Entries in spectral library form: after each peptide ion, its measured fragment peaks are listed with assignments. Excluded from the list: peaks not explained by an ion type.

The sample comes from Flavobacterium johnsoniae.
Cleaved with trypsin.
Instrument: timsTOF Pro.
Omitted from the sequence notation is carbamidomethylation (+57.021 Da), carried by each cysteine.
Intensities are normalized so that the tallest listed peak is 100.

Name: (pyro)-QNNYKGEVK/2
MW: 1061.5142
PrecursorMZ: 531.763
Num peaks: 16
246.178 11 y2+
340.123 25 b3+
410.710 27 y7-NH3++
432.240 38 y4+
467.251 16 y8-H2O++
503.190 41 b4+
523.249 100 precursor-NH3++
560.347 45 y5+
614.260 18 b5-NH3+
671.282 20 b6-NH3+
688.295 37 b6+
706.376 16 y6-NH3+
723.409 13 y6+
800.328 25 b7-NH3+
817.353 94 b7+
837.433 10 y7+
Assignment confidence: 0.99

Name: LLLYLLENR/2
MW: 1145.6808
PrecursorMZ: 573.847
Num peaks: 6
277.156 26 internal LY
340.260 11 b3+
531.281 70 y4+
644.370 100 y5+
807.446 19 y6+
920.518 34 y7+
Assignment confidence: 0.99

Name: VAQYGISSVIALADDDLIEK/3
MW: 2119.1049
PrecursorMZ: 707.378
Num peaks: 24
258.146 9 y2-H2O+
276.155 6 y2+
299.175 5 b3+
346.086 5 internal DDD
445.200 5 b4-NH3+
459.171 5 internal DDDL
519.252 7 b5+
604.346 16 a6+
614.329 9 b6-H2O+
632.341 14 b6+
719.369 13 b7+
732.375 17 y6+
788.395 33 b8-H2O+
806.402 9 b8+
847.404 83 y7+
887.470 11 b9-H2O+
905.474 18 b9+
918.439 100 y8+
1031.524 51 y9+
1071.577 8 b11-H2O+
1072.584 8 b11-H2O+ M+1
1089.594 24 b11+
1102.567 23 y10+
1215.661 7 y11+
Assignment confidence: 0.99